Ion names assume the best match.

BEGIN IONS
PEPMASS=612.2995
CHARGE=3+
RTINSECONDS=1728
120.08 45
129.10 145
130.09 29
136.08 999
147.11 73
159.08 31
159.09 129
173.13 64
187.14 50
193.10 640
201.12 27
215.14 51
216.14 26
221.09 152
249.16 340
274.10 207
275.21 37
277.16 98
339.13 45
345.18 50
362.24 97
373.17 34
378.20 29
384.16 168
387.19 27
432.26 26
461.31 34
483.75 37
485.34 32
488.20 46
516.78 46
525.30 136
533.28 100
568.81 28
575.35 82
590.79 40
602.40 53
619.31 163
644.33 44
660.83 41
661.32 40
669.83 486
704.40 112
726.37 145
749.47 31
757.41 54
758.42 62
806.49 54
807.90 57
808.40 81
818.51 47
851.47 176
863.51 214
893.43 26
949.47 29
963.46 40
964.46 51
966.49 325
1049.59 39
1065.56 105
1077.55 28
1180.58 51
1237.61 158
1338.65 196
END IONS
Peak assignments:
m/z 120.08: imm. F
m/z 129.10: y_1-H2O
m/z 130.09: y_1-NH3
m/z 136.08: imm. Y
m/z 147.11: y_1
m/z 159.08: internal TG
m/z 187.14: internal IT-CO
m/z 193.10: a_2
m/z 215.14: internal IT
m/z 216.14: internal SK
m/z 221.09: b_2
m/z 249.16: internal YI-CO
m/z 274.10: internal TGD
m/z 275.21: y_2
m/z 277.16: internal YI
m/z 362.24: y_3
m/z 373.17: internal TGDV
m/z 378.20: internal YIT
m/z 384.16: b_3
m/z 387.19: internal ITGD
m/z 461.31: y_4
m/z 483.75: y_8²⁺
m/z 533.28: y_9²⁺
m/z 575.35: y_5
m/z 590.79: y_10²⁺
m/z 619.31: y_11²⁺
m/z 661.32: y_12-NH3²⁺
m/z 669.83: y_12²⁺
m/z 704.40: y_6
m/z 726.37: y_13²⁺
m/z 807.90: y_14²⁺
m/z 808.40: y_14²⁺ iso1
m/z 851.47: y_7
m/z 966.49: y_8
m/z 1065.56: y_9
m/z 1180.58: y_10
m/z 1237.61: y_11
m/z 1338.65: y_12
Suggested sequence: GYYITGDVDFENVSKK
Probability correct: 0.99
Competing matches: none found
Chemical formula: C83H123N19O28 | Monoisotopic mass: 1833.8785 Da | Mass error: -1.0 ppm | Explained intensity: 80% | Bond coverage: 14 of 15 | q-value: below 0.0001 | From protein: Bifunctional protein FolD (folD, F0RF32) | Position in protein: 245-260 | Protein's organism: Cellulophaga lytica | Order not shown by the fragments: G1-Y2

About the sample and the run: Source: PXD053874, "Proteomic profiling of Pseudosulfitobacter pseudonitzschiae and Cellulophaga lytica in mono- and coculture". Organisms in this study: Cellulophaga lytica and Pseudosulfitobacter pseudonitzschiae. Sample details: material: cells from agar colonies; medium: RMAR agar (1.2% agar). Proteolysis was carried out with trypsin. These are HCD spectra acquired on Orbitrap Exploris 480.